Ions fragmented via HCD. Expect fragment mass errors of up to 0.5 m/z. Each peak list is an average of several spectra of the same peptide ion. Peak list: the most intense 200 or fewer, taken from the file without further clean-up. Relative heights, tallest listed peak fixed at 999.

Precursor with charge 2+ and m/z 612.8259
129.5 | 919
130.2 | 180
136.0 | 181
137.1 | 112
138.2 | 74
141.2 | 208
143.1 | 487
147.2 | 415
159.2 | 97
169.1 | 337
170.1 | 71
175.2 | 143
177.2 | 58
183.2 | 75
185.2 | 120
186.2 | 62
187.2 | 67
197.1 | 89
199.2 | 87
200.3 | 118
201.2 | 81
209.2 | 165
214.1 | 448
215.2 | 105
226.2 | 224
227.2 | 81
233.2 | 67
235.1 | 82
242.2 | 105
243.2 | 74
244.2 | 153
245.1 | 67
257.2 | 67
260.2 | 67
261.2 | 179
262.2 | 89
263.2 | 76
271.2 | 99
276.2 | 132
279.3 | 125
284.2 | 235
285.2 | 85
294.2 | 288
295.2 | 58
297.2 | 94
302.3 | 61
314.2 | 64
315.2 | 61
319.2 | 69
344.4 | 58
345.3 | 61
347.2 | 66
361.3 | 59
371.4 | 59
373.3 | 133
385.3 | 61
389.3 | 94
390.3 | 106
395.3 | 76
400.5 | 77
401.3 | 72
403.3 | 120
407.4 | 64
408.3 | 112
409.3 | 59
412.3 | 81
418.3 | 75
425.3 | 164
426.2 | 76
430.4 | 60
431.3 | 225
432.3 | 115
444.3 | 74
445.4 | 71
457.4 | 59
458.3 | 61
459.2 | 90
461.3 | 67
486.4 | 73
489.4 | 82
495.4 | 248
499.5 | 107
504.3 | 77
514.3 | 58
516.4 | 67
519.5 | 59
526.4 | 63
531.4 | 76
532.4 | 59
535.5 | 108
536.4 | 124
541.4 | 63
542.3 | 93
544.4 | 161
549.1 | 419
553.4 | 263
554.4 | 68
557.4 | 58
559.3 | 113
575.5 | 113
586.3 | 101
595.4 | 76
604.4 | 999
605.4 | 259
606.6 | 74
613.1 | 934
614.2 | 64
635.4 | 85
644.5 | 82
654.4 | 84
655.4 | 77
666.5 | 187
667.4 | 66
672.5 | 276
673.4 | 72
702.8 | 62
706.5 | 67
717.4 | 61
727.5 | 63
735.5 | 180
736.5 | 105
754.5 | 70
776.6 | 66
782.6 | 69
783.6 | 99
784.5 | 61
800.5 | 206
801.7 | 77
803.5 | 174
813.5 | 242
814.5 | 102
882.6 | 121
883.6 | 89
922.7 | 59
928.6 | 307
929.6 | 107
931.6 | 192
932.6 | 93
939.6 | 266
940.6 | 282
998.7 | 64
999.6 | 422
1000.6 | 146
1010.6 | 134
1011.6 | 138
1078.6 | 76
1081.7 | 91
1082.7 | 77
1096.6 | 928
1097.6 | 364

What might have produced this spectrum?
KPADFIQMFK [very strong]

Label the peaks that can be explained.
y1 (147.2), y2 (294.2), y3 (425.3), y4 (553.4), y5 (666.5), y6 (813.5), y7 (928.6), y8 (999.6), y9 (1096.6), y9^2 (549.1), b2 (226.2), b3 (297.2), b4 (412.3), b5 (559.3), b6 (672.5), b7 (800.5), b8 (931.6), y1-NH3 (130.2), y3-NH3 (408.3), y4-NH3 (536.4), b2-NH3 (209.2), b3-H2O (279.3), b4-NH3 (395.3), b5-H2O (541.4), b5-NH3 (542.3), b6-H2O (654.4), b7-H2O (782.6), y4+i (554.4), y5+i (667.4), b6+i (673.4), b7+i (801.7), y6+i (814.5), y7+i (929.6), b8+i (932.6), y8+i (1000.6), y9+i (1097.6)

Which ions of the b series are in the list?
b2, b3, b4, b5, b6, b7 and b8.

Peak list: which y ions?
y1, y2, y3, y4, y5, y6, y7, y8 and y9.